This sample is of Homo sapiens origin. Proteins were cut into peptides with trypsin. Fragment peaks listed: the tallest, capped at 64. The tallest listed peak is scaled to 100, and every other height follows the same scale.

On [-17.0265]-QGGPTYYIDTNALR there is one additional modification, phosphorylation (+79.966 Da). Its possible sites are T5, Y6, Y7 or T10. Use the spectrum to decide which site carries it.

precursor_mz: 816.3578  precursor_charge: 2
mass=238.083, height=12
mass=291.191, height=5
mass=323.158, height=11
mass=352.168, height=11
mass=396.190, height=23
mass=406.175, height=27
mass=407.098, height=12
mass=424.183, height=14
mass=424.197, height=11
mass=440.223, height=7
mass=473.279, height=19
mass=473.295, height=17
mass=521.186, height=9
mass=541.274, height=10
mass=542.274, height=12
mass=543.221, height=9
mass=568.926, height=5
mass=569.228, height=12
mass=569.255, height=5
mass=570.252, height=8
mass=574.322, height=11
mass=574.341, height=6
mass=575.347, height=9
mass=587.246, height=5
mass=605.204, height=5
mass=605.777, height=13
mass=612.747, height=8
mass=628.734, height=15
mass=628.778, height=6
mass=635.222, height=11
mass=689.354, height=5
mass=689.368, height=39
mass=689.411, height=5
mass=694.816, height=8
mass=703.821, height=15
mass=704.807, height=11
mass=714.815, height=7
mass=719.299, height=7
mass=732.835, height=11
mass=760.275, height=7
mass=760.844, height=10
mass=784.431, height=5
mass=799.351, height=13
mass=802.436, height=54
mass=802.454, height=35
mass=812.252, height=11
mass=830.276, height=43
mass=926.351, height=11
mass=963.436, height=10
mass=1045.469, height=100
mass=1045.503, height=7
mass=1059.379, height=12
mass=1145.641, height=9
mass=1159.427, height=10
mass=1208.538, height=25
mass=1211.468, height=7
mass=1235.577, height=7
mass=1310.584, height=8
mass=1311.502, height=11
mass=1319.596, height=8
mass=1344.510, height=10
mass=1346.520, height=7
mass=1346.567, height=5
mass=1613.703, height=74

It sits on Y7: [-17.0265]-QGGPTYY[+79.9663]IDTNALR. Putting the modification on Y7 matches b6 at 587.246 and y8 at 1045.469; putting it on Y6 does not. Putting the modification on Y7 matches b5 at 424.183, y8 at 1045.469 and y9 at 1208.538; putting it on T5 does not. Putting the modification on Y7 matches y5 at 574.322, y7 at 802.436 and b7 at 830.276; putting it on T10 does not.

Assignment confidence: secure
Annotation: y4 at 473.279, y5 at 574.322, y6 at 689.354, y7 at 802.436, y8 at 1045.469, y9 at 1208.538, y11++ at 703.821, y13++ at 760.844, b5 at 424.183, b6 at 587.246, b7 at 830.276, b10 at 1159.427, b12 at 1344.510, y7-H2O at 784.431, y11-H2O++ at 694.816, b5-H2O at 406.175, b6-H2O at 569.228, b7-H2O at 812.252, b8-NH3 at 926.351, a5 at 396.190, internal-YY[+79.9663] at 407.098